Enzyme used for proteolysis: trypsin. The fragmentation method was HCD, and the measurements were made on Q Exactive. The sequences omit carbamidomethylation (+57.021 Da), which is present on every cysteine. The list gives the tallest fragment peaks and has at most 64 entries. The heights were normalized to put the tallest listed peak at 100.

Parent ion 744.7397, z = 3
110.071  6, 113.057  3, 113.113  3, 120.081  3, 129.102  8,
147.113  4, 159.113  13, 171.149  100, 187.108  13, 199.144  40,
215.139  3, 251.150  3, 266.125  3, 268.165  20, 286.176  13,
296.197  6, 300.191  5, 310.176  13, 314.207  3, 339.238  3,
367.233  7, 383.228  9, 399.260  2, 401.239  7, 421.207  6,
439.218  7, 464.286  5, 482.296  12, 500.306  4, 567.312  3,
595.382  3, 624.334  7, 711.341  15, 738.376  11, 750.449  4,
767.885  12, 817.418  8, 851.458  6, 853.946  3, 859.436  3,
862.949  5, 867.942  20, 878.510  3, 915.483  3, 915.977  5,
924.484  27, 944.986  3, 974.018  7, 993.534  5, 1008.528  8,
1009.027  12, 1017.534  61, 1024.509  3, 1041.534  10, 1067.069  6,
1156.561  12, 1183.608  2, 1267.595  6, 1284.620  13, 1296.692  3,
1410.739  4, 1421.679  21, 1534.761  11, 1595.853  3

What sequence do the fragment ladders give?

The precursor m/z of 744.7397 at charge 3+ translates to a neutral mass of 2231.197 Da.

With water plus a proton (19.018) as the starting point, the y ladder from the C-terminus reads:
y1 147.113: +128.095 = K
y2 310.176: +163.063 = Y
y3 439.218: +129.042 = E
y4 567.312: +128.094 = K
y5 624.334: +57.022 = G
y6 738.376: +114.042 = N
y7 851.458: +113.082 = L/I
y8 1041.534: +190.076 = W(+3.99)
y9 1156.561: +115.027 = D
y10 1284.620: +128.059 = Q
y11 1421.679: +137.059 = H
y12 1534.761: +113.082 = L/I
MH+ minus the last y ion: 697.44 = a stretch that the mass alone does not identify

The b ions, taken from the N-terminus, build up from a proton (1.007):
b2 199.144: +198.137 = tentatively V + V
b3 286.176: +87.032 = S

Given the precursor mass, the b ion at 286.176 and the y ion at 1534.761 break bonds that are 412.27 apart: a stretch that the mass alone does not identify

These singly charged ions give only part of the sequence: <198.137>S<412.27>LHQDW[+3.9949]LNGKEYK. Each L may be isoleucine.

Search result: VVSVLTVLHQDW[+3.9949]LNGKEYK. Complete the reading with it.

- VV: calculated 198.137, observed 198.137
- VLTV: calculated 412.269, observed 412.27
Peptide mass: 2231.195 Da (calculated).

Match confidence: 90%
What each peak is:
mz,ion
110.071,immonium H
129.102,y1-H2O
147.113,y1
159.113,internal VS-CO
171.149,a2
187.108,internal VS
199.144,b2
215.139,internal LT
251.150,internal LH
266.125,internal HQ
268.165,b3-H2O
286.176,b3
296.197,internal VLT-H2O
300.191,internal SVL
310.176,y2
314.207,internal VLT
367.233,b4-H2O
399.260,internal VSVL
401.239,internal SVLT
421.207,y3-H2O
439.218,y3
567.312,y4
624.334,y5
711.341,y11 2+
738.376,y6
767.885,y12 2+
817.418,y13 2+
851.458,y7
859.436,y14-NH3 2+
867.942,y14 2+
915.483,y15-H2O 2+
915.977,y15-NH3 2+
924.484,y15 2+
974.018,y16 2+
1008.528,y17-H2O 2+
1009.027,y17-NH3 2+
1017.534,y17 2+
1024.509,y8-NH3
1041.534,y8
1067.069,y18 2+
1156.561,y9
1267.595,y10-NH3
1284.620,y10
1421.679,y11
1534.761,y12